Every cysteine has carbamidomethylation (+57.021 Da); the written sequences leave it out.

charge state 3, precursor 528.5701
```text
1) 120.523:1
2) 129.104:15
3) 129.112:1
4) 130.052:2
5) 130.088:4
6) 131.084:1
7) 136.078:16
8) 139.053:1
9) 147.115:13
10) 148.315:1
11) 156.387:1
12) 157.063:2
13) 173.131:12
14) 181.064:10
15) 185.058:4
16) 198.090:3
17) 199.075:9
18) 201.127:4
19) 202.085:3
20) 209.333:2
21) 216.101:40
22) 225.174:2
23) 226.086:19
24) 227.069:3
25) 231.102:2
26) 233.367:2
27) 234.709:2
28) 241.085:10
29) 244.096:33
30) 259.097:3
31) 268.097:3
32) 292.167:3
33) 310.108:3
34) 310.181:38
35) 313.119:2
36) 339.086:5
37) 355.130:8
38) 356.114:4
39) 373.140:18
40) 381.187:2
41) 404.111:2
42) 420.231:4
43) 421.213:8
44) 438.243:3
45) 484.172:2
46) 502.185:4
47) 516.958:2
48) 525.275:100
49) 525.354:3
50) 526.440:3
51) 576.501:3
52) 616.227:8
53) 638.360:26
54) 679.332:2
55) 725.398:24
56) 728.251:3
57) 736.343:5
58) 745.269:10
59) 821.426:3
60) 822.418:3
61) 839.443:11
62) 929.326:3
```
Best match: NEEENENSISQYK
Est. probability: 99%
Mods: none; Mass error: +8.7 ppm; Share of listed intensity explained: 85%; Cleavages seen: 11 of 12; Observed mass: 1582.688 Da; Order taken from the database: N1-E2
Peak identities:
```text
1) 120.523:1 = ?
2) 129.104:15 = y1-H2O
3) 129.112:1 = ?
4) 130.052:2 = ?
5) 130.088:4 = y1-NH3
6) 131.084:1 = ?
7) 136.078:16 = Imm-Y
8) 139.053:1 = ?
9) 147.115:13 = y1
10) 148.315:1 = ?
11) 156.387:1 = ?
12) 157.063:2 = ?
13) 173.131:12 = internal SI-CO
14) 181.064:10 = ?
15) 185.058:4 = ?
16) 198.090:3 = ?
17) 199.075:9 = ?
18) 201.127:4 = internal SI
19) 202.085:3 = internal NS
20) 209.333:2 = ?
21) 216.101:40 = a2
22) 225.174:2 = ?
23) 226.086:19 = b2-H2O
24) 227.069:3 = b2-NH3
25) 231.102:2 = internal EE-CO
26) 233.367:2 = ?
27) 234.709:2 = ?
28) 241.085:10 = internal EE-H2O
29) 244.096:33 = b2
30) 259.097:3 = internal EE
31) 268.097:3 = ?
32) 292.167:3 = y2-H2O
33) 310.108:3 = ?
34) 310.181:38 = y2
35) 313.119:2 = ?
36) 339.086:5 = ?
37) 355.130:8 = b3-H2O
38) 356.114:4 = b3-NH3
39) 373.140:18 = b3
40) 381.187:2 = ?
41) 404.111:2 = ?
42) 420.231:4 = y3-H2O
43) 421.213:8 = y3-NH3
44) 438.243:3 = y3
45) 484.172:2 = b4-H2O
46) 502.185:4 = b4
47) 516.958:2 = ?
48) 525.275:100 = y4
49) 525.354:3 = ?
50) 526.440:3 = ?
51) 576.501:3 = ?
52) 616.227:8 = b5
53) 638.360:26 = y5
54) 679.332:2 = ?
55) 725.398:24 = y6
56) 728.251:3 = b6-NH3
57) 736.343:5 = ?
58) 745.269:10 = b6
59) 821.426:3 = y7-H2O
60) 822.418:3 = y7-NH3
61) 839.443:11 = y7
62) 929.326:3 = b8-NH3
```

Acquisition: The material is from Homo sapiens. Digestion enzyme: trypsin. Fragmentation by HCD.